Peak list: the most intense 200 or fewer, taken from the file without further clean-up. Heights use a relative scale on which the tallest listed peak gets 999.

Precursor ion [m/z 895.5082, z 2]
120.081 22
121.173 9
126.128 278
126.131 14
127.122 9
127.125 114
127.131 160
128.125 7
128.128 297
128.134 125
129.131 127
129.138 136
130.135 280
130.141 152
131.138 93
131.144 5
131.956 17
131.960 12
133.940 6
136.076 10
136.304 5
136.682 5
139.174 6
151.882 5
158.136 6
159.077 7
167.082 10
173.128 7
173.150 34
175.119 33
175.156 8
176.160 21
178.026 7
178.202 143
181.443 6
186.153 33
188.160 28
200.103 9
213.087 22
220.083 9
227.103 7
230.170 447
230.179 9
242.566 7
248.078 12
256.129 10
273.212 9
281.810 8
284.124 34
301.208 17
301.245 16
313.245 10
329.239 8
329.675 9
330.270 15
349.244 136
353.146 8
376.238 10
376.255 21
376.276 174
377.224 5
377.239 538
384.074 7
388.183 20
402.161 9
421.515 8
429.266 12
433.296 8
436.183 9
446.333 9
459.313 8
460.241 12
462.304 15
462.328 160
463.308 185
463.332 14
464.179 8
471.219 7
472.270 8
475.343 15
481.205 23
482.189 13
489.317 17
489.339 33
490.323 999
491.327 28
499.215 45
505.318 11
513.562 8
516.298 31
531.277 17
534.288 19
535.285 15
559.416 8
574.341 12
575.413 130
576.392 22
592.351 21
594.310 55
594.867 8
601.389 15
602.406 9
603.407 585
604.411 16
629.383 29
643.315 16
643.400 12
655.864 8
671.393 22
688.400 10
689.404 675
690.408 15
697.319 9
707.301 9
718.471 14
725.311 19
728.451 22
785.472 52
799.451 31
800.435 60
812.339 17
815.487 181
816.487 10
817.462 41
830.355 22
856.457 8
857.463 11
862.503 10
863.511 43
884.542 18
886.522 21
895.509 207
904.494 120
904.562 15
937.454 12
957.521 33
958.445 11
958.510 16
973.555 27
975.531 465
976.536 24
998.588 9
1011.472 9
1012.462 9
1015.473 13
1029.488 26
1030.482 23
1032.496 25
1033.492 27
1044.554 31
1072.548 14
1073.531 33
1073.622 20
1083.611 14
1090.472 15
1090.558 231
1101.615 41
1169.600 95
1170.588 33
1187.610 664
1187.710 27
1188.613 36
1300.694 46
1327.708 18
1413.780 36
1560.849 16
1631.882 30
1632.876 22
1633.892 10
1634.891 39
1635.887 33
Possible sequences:
#1 [+229.1629]-FLIPN[+0.9840]ASQPESK[+229.1629] (confidence 0.99)
PTMs: a TMT 6/10/11-plex tag on the N-terminus, deamidation on N5 and a TMT 6/10/11-plex tag on K12; Elemental formula: C76[13C]8H134N16[15N]2O24; Precursor error: -0.5 ppm; Bond coverage: 11 of 11; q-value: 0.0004; Precursor neutral mass: 1789.002 Da; Residues the ladder does not order: none
Assigned peaks:
- 120.081: immonium F
- 126.128: reporter
- 126.131: reporter
- 127.122: reporter
- 127.125: reporter
- 127.131: reporter
- 128.125: reporter
- 128.128: reporter
- 128.134: reporter
- 129.131: reporter
- 129.138: reporter
- 130.135: reporter
- 130.141: reporter
- 131.138: reporter
- 131.144: reporter
- 159.077: internal AS
- 213.087: internal PN[+0.9840]
- 227.103: internal PE
- 230.170: intact tag
- 284.124: internal PN[+0.9840]A
- 349.244: a_1
- 376.276: y_1
- 377.239: b_1
- 402.161: internal N[+0.9840]ASQ
- 462.328: a_2
- 463.308: y_2
- 463.332: a_2 13C
- 490.323: b_2
- 491.327: b_2 13C
- 499.215: internal PN[+0.9840]ASQ
- 574.341: y_3-H2O
- 575.413: a_3
- 592.351: y_3
- 594.310: y_9²⁺
- 603.407: b_3
- 604.411: b_3 13C
- 671.393: y_4-H2O
- 689.404: y_4
- 690.408: y_4 13C
- 799.451: y_5-H2O
- 800.435: y_5-NH3
- 815.487: b_5
- 816.487: b_5 13C
- 817.462: y_5
- 886.522: b_6
- 895.509: p²⁺
- 904.494: y_6
- 957.521: y_7-H2O
- 958.510: y_7-NH3
- 973.555: b_7
- 975.531: y_7
- 976.536: y_7 13C
- 1072.548: y_8-H2O
- 1073.531: y_8-NH3
- 1073.622: a_8
- 1083.611: b_8-H2O
- 1090.558: y_8
- 1101.615: b_8
- 1169.600: y_9-H2O
- 1170.588: y_9-NH3
- 1187.610: y_9
- 1188.613: y_9 13C
- 1300.694: y_10
- 1327.708: b_10
- 1413.780: y_11

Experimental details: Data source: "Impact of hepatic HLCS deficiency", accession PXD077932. Taxonomy: Mus musculus. Conditions of this sample: run type: fraction series; material: liver; genotype: Hlcs floxed; time: 24 h fasted; tmt mix: eGFP-injected control and iCre-injected Hlcs liver knockout; fraction: 9. Proteolytic enzyme: trypsin. Spectra were acquired by HCD fragmentation; the instrument was Orbitrap Fusion Lumos.